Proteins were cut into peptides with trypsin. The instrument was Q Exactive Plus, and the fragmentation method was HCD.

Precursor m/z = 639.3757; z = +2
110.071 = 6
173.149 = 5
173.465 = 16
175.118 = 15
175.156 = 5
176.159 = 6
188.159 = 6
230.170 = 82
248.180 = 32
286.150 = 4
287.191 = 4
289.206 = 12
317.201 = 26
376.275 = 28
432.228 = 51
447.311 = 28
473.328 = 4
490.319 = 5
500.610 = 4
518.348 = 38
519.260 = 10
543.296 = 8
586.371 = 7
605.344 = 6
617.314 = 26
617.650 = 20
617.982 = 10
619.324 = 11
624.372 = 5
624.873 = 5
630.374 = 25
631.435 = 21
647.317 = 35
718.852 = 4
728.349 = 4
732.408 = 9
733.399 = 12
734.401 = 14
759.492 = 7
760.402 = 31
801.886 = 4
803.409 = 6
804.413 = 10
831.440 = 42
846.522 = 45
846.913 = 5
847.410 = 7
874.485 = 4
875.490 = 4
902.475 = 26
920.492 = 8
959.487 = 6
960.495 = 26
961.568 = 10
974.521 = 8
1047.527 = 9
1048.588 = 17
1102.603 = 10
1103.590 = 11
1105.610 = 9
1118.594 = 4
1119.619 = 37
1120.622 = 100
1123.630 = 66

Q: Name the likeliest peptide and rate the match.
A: (+229.16)-SDSQLAAK(+229.16)
Confidence in the match: almost certain

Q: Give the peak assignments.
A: tag ion (230.170), a1 (289.206), b1 (317.201), y1 (376.275), b2 (432.228), y2 (447.311), y3 (518.348), b3 (519.260), a4 (619.324), prec-H2O++ (630.374), y4 (631.435), b4 (647.317), a5 (732.408), y5 (759.492), b5 (760.402), b6 (831.440), y6 (846.522), a7 (874.485), a7 isotope (875.490), b7 (902.475)